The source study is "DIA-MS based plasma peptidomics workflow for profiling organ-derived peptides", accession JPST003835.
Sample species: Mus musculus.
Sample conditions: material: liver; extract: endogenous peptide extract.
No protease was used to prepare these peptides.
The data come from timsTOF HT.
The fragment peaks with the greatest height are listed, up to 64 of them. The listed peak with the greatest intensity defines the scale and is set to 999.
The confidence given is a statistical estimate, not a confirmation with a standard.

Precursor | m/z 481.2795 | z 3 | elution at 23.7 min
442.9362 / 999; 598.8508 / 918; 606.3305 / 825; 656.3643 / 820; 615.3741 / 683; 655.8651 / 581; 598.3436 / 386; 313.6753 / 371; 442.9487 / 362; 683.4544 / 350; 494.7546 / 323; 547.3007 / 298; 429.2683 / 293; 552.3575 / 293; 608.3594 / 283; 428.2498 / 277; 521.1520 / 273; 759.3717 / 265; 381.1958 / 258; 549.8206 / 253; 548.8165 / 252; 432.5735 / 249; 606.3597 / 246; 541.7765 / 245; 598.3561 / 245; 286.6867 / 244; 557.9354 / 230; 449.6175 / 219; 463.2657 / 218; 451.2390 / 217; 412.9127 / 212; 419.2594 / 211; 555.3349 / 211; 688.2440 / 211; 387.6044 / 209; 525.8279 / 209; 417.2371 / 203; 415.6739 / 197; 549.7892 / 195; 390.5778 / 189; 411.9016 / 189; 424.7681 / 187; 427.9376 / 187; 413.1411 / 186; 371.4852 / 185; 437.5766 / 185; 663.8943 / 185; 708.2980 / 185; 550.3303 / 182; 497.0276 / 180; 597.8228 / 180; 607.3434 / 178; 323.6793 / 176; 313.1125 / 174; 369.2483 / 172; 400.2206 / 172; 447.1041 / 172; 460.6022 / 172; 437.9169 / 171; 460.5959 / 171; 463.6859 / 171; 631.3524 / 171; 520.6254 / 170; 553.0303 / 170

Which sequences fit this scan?
DPFRKDPNKLVL (99%)

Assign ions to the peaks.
{"b5-H2O^2+": 313.6753, "y11^3+": 442.9362, "internal-FRKD": 547.3007, "b9^2+": 549.7892, "b10-NH3^2+": 597.8228, "b10^2+": 606.3305, "y10-H2O^2+": 606.3597, "y10^2+": 615.3741, "b11^2+": 655.8651, "b11^2+ M+1": 656.3643, "y11^2+": 663.8943, "y6": 683.4544, "b6": 759.3717}